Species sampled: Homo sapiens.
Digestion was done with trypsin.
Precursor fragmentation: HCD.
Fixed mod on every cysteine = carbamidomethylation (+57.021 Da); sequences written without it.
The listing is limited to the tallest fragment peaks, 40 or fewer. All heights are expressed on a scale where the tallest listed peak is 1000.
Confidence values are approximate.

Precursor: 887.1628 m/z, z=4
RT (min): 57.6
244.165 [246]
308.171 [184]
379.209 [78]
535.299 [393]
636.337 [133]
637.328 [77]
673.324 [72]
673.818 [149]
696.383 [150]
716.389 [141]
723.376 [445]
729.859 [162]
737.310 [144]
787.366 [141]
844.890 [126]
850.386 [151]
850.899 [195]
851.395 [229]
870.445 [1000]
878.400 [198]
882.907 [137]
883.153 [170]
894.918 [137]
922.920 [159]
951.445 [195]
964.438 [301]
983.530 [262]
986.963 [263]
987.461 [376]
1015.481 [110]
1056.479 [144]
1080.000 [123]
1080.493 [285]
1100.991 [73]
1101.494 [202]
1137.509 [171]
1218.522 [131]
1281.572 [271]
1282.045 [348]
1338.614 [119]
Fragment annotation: 244.165 = y2, 535.299 = y5, 636.337 = y6, 723.376 = y7, 870.445 = y8, 983.530 = y9, 308.171 = b3, 379.209 = b4, 729.859 = b15²⁺, 850.899 = b17²⁺, 951.445 = b20²⁺, 986.963 = b21²⁺, 1015.481 = b22²⁺, 1080.000 = b23²⁺, 1137.509 = b24²⁺, 851.395 = b17²⁺+i, 987.461 = b21²⁺+i, 1080.493 = b23²⁺+i
Candidate peptides:
1. LGHAGGNQSDASHLLNQSGGAGEDCQIFSTPGHPK with an M+1 precursor (confidence 0.85)
PTMs: only the fixed ones
Molecular formula: C147H226N48O53S
Bond coverage: 15 of 34
Source protein: RNA-binding protein 27 (RBM27, Q9P2N5)
Location: 752-786
Organism: Homo sapiens
Precursor neutral mass: 3544.622 Da (M+1 peak)